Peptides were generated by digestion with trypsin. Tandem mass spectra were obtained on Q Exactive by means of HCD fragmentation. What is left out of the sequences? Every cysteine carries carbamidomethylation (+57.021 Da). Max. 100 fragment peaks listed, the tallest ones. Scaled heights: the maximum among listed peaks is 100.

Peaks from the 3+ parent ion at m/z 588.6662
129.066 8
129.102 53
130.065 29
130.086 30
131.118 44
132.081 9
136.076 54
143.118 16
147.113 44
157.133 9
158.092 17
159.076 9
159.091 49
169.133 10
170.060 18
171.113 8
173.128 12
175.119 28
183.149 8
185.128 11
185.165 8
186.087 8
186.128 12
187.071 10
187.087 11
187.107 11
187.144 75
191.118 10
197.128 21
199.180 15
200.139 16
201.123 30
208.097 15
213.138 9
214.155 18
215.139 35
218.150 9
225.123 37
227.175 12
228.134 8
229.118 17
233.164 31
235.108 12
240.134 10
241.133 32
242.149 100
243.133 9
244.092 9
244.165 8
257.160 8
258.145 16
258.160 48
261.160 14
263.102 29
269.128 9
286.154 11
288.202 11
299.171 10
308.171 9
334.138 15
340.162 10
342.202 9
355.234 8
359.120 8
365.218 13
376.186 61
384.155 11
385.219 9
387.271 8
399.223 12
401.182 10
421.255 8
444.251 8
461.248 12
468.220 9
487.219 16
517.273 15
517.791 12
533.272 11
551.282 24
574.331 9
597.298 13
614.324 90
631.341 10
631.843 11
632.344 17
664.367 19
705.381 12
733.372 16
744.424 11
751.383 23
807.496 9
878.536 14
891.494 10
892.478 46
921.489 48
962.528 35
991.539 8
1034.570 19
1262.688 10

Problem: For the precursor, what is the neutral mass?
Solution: Using (m/z − 1.00728) × 3, the mass is 1762.977 Da.

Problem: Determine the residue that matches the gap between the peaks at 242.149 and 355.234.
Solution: The gap amounts to 113.085; the matching residue is leucine or isoleucine (L/I) at residue mass 113.084.

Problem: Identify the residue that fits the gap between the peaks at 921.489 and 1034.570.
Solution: Observed difference: 113.081. Matching residue: leucine or isoleucine (L/I). Residue mass: 113.084.

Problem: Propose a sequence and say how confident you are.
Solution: {"LQIFDLLGIHPNQQK": "99%"}

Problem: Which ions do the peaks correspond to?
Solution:
242.149 → b2
614.324 → y5
376.186 → internal IFD
129.102 → y1-H2O
921.489 → y8
147.113 → y1
225.123 → b2-NH3
130.086 → y1-NH3
751.383 → y6
1034.570 → y9
214.155 → a2
632.344 → y11++ iso1
258.145 → y2-NH3
517.273 → y4
597.298 → y5-NH3
461.248 → y8++
399.223 → internal DLLG
517.791 → y9++
705.381 → y12++
631.843 → y11++
340.162 → internal PNQ
1262.688 → y11
308.171 → internal GIH
342.202 → internal DLL
385.219 → y3-H2O
574.331 → y10++
468.220 → internal PNQQ
421.255 → internal LGIH
257.160 → y2-H2O
355.234 → b3

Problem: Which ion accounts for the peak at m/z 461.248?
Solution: Peak at m/z 461.248, assigned y8++: the last 8 residues (GIHPNQQK), charge 2+.

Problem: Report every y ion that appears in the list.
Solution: y1, y4, y5, y6, y8, y9, y10, y11 and y12.